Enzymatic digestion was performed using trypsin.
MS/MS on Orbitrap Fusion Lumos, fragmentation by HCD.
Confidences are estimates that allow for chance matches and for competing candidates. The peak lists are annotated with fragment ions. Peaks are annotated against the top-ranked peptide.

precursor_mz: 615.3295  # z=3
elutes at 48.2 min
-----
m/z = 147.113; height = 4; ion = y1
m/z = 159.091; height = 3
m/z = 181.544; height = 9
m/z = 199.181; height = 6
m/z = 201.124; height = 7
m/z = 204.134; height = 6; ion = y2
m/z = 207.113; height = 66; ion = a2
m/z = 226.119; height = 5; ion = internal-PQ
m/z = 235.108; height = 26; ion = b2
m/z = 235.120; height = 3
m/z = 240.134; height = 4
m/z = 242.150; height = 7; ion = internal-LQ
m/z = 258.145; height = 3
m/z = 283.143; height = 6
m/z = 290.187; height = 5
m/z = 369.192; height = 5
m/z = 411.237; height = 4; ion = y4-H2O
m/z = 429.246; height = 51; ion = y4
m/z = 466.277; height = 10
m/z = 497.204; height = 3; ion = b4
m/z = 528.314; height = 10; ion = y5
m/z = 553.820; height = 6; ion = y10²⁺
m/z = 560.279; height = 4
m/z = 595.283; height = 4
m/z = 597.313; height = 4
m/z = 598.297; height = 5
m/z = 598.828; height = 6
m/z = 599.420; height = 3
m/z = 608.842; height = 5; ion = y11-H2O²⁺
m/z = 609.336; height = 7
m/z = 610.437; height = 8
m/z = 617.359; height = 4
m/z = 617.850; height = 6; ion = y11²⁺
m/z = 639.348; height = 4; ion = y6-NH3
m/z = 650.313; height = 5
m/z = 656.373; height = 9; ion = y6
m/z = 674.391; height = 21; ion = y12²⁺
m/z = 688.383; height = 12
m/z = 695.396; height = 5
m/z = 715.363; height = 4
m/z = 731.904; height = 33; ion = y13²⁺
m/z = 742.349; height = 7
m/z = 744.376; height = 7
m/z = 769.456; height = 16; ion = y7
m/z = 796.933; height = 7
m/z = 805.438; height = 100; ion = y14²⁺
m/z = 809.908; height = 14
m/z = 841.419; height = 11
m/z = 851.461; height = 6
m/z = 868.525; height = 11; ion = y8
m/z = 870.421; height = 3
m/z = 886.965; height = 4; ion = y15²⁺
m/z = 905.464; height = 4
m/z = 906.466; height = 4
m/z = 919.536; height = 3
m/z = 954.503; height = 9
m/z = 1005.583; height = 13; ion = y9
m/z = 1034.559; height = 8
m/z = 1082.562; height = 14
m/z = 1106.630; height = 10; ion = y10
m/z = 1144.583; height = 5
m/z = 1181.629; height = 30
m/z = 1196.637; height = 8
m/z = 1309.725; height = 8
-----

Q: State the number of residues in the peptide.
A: 16 residues long.

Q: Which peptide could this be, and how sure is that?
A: AYFDLQTHVIQVPQGK
Match probability: 0.99